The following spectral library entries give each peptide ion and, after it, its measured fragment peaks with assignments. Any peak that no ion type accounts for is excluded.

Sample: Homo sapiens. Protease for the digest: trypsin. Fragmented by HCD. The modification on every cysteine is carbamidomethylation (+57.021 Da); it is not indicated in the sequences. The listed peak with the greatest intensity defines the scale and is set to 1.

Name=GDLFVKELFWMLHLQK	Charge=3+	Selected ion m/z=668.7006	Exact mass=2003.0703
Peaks
* (110.0723,0.25) "Imm-H"
* (120.0817,0.79) "Imm-F"
* (129.1031,0.57) "y1-H2O"
* (130.0871,0.17) "y1-NH3"
* (147.1136,0.19) "y1"
* (159.0926,1.00) "Imm-W"
* (223.1564,0.13) "int LH-CO"
* (225.1240,0.06) "int EL-H2O"
* (228.1718,0.08) "int VK"
* (233.1657,0.17) "int LF-CO"
* (242.1512,0.14) "int LQ"
* (243.1352,0.05) "int EL"
* (251.1517,0.55) "int LH"
* (257.1620,0.16) "y2-H2O"
* (258.1458,0.38) "a3"
* (261.1612,0.17) "int LF"
* (275.1728,0.21) "y2"
* (286.1414,0.36) "b3"
* (306.1622,0.05) "int FW-CO"
* (334.1567,0.10) "int FW"
* (357.2131,0.06) "int VKE"
* (364.2366,0.28) "int LHL"
* (371.2316,0.10) "y3-NH3"
* (379.2104,0.12) "int HLQ"
* (382.1926,0.36) "int MLH"
* (388.2571,0.40) "y3"
* (390.2050,0.06) "int ELF"
* (405.2161,0.17) "a4"
* (433.2107,0.17) "b4"
* (469.7537,0.06) "y7-NH3^2"
* (492.2974,0.08) "int LHLQ"
* (495.2779,0.19) "int MLHL"
* (504.2846,0.16) "a5"
* (507.3096,0.09) "y4-H2O"
* (518.3013,0.19) "int KELF"
* (525.3179,0.53) "y4"
* (532.2795,0.15) "b5"
* (543.2834,0.05) "y8-NH3^2"
* (568.2725,0.08) "int WMLH"
* (638.4022,0.53) "y5"
* (660.3762,0.06) "b6"
* (736.9135,0.08) "y11^2"
* (737.4115,0.10) "y11^2 13C"
* (752.4231,0.05) "y6-NH3"
* (769.4434,0.60) "y6"
* (789.4182,0.23) "b7"
* (884.4991,0.06) "b8-H2O"
* (902.5048,0.22) "b8"
* (938.4983,0.06) "y7-NH3"
* (955.5230,0.38) "y7"
* (1049.5743,0.16) "b9"
* (1102.5916,0.17) "y8"
* (1215.6787,0.07) "y9"
* (1216.6750,0.08) "y9 13C"
* (1344.7247,0.07) "y10"
ID confidence: 0.99

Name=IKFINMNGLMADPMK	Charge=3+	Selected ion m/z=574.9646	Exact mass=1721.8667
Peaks
* (104.0533,0.36) "Imm-M"
* (120.0810,0.27) "Imm-F"
* (129.1024,0.60) "y1-H2O"
* (130.0868,0.06) "y1-NH3"
* (147.1127,0.17) "y1"
* (172.0719,0.04) "int NG"
* (200.1391,0.13) "int IN-CO"
* (201.1054,0.09) "int PM-CO"
* (218.0959,0.05) "int NM-CO"
* (228.1340,0.07) "int IN"
* (229.0999,0.12) "int PM"
* (233.1650,0.11) "int FI-CO"
* (242.1856,0.11) "b2"
* (246.0909,0.06) "int NM"
* (261.1595,0.05) "int FI"
* (278.1535,0.11) "y2"
* (284.1238,0.04) "int ADP"
* (285.1545,0.03) "int NGL"
* (303.1133,0.03) "int MNG"
* (318.1115,0.06) "int MAD"
* (346.6578,0.02) "y6^2"
* (357.1941,0.03) "y3-H2O"
* (371.2466,0.03) "b3-H2O"
* (375.2057,1.00) "y3"
* (389.2571,0.06) "b3"
* (403.2030,0.04) "y7^2"
* (415.1656,0.04) "int MADP"
* (490.2334,0.15) "y4"
* (561.2707,0.38) "y5"
* (599.3486,0.04) "b5-NH3"
* (616.3817,0.05) "b5"
* (692.3102,0.81) "y6"
* (747.4211,0.05) "b6"
* (805.3964,0.11) "y7"
* (862.4163,0.15) "y8"
* (900.4732,0.02) "b8-H2O"
* (901.4551,0.08) "b8-NH3"
* (918.4846,0.16) "b8"
* (976.4633,0.07) "y9"
* (1014.5416,0.05) "b9-NH3"
ID confidence: 0.99

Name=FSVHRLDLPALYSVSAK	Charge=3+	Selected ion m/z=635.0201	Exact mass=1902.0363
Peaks
* (110.0716,0.25) "Imm-H"
* (120.0810,1.00) "Imm-F"
* (129.1023,0.27) "y1-H2O"
* (130.0865,0.11) "y1-NH3"
* (136.0758,0.36) "Imm-Y"
* (141.1021,0.11) "int PA-CO"
* (147.1129,0.19) "y1"
* (159.1127,0.09) "int SV-CO"
* (169.0971,0.19) "int PA"
* (185.1281,0.07) "int AL"
* (187.1074,0.06) "int SV"
* (200.1391,0.06) "y2-H2O"
* (201.1235,0.11) "y2-NH3"
* (207.1127,0.19) "a2"
* (218.1512,0.10) "y2"
* (235.1068,0.17) "b2"
* (282.1814,0.12) "int LPA"
* (305.1823,0.19) "y3"
* (316.1654,0.07) "b3-H2O"
* (404.2506,0.08) "y4"
* (419.2204,0.06) "b7-H2O^2"
* (428.2275,0.67) "b7^2"
* (468.2639,0.41) "y9^2"
* (484.7697,0.28) "b8^2"
* (491.2828,0.24) "y5"
* (522.2784,0.12) "int HRLD"
* (533.2935,0.17) "b9^2"
* (568.8138,0.25) "b10^2"
* (625.3566,0.10) "b11^2"
* (625.8566,0.12) "b11^2 13C"
* (627.3376,0.06) "b5"
* (629.3421,0.05) "parent-NH3^3"
* (654.3461,0.47) "y6"
* (706.8878,0.05) "b12^2"
* (716.9130,0.05) "y13^2"
* (741.3952,0.06) "b13-H2O^2"
* (767.4312,0.39) "y7"
* (785.4489,0.19) "y14^2"
* (785.9442,0.23) "y14^2 13C"
* (834.9785,0.16) "y15^2"
* (838.4677,0.34) "y8"
* (855.4469,0.44) "b7"
* (935.5198,0.52) "y9"
* (968.5309,0.46) "b8"
* (1136.6216,0.09) "b10"
ID confidence: 0.99

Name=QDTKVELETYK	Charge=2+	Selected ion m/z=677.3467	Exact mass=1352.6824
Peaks
* (101.0711,0.07) "a1"
* (129.1020,0.50) "y1-H2O"
* (130.0860,0.12) "y1-NH3"
* (136.0753,0.19) "Imm-Y"
* (147.1124,0.23) "y1"
* (212.1389,0.02) "int TK-H2O"
* (215.1387,0.04) "int EL-CO"
* (226.0820,0.11) "b2-H2O"
* (227.0656,0.05) "b2-NH3"
* (229.1172,0.02) "int VE"
* (230.1492,0.09) "int TK"
* (243.1331,0.02) "int EL"
* (244.0923,0.12) "b2"
* (292.1623,0.02) "y2-H2O"
* (310.1752,0.18) "y2"
* (327.1293,0.04) "b3-H2O"
* (345.1403,0.04) "b3"
* (411.2229,0.17) "y3"
* (455.2238,0.06) "b4-H2O"
* (456.2083,0.04) "b4-NH3"
* (473.2325,0.04) "b4"
* (540.2635,0.07) "y4"
* (555.2783,0.09) "b5-NH3"
* (555.8046,0.15) "y9^2"
* (572.3018,0.04) "b5"
* (613.3165,0.02) "y10^2"
* (636.3276,0.01) "y5-NH3"
* (653.3459,0.10) "y5"
* (668.3427,0.70) "parent-H2O^2"
* (668.8382,1.00) "parent-NH3^2"
* (683.3337,0.02) "b6-H2O"
* (684.3217,0.05) "b6-NH3"
* (764.3848,0.03) "y6-H2O"
* (782.3899,0.24) "y6"
* (797.3986,0.04) "b7-NH3"
* (881.4568,0.36) "y7"
* (925.4543,0.04) "b8-H2O"
* (926.4518,0.04) "b8-NH3"
* (1009.5415,0.09) "y8"
* (1026.5056,0.02) "b9-H2O"
* (1110.6002,0.13) "y9"
* (1208.6019,0.02) "y10-NH3"
ID confidence: 0.99

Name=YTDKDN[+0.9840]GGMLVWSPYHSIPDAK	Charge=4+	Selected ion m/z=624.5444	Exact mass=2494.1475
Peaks
* (200.1388,0.07) "y2-H2O"
* (201.1227,0.06) "y2-NH3"
* (218.1493,1.00) "y2"
* (237.1224,0.09) "a2"
* (265.1177,0.06) "b2"
* (284.1217,0.08) "int PDA"
* (399.2377,0.27) "int LVW"
* (430.2283,0.57) "y4"
* (457.2214,0.07) "y8-NH3^2"
* (465.7373,0.15) "y8^2"
* (492.1877,0.08) "b9^2"
* (514.2611,0.59) "y9^2"
* (543.3108,0.07) "y5"
* (557.7773,0.52) "y10^2"
* (630.3456,0.26) "y6"
* (641.8127,0.08) "y11-H2O^2"
* (642.3119,0.20) "y11-NH3^2"
* (650.8156,0.43) "y11^2"
* (700.3577,0.08) "y12^2"
* (750.3674,0.08) "y7-NH3"
* (756.8828,0.07) "y13^2"
* (767.3987,0.26) "y7"
* (852.3323,0.33) "b8"
* (930.4628,0.08) "y8"
* (965.3640,0.09) "b9-H2O"
* (983.3726,0.64) "b9"
* (1027.5110,0.41) "y9"
* (1096.4485,0.29) "b10"
* (1114.5605,0.29) "y10"
ID confidence: 0.99

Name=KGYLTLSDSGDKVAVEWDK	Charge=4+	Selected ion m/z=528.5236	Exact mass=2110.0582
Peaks
* (129.1030,0.53) "y1-H2O"
* (130.0869,0.10) "y1-NH3"
* (136.0760,0.16) "Imm-Y"
* (147.1138,0.12) "y1"
* (159.0921,0.08) "Imm-W"
* (173.1287,0.10) "int LS-CO"
* (175.0723,0.09) "int SD-CO"
* (201.1239,0.15) "int LS"
* (203.0670,0.12) "int SD"
* (215.1405,0.17) "int LT"
* (262.1396,0.17) "y2"
* (334.1750,0.09) "int GYL"
* (349.1853,0.14) "b3"
* (448.2200,0.42) "y3"
* (462.2709,0.54) "b4"
* (483.2483,0.16) "b9^2"
* (545.3105,0.89) "b5-H2O"
* (563.3212,0.77) "b5"
* (573.7910,0.14) "y10^2"
* (577.2626,0.43) "y4"
* (617.3089,0.99) "y11^2"
* (674.8219,0.85) "y12^2"
* (676.4084,0.43) "b6"
* (709.3304,0.18) "y13-H2O^2"
* (718.3395,0.97) "y13^2"
* (718.8418,1.00) "y13^2 13C"
* (747.3664,0.67) "y6"
* (846.4354,0.14) "y7"
ID confidence: 0.99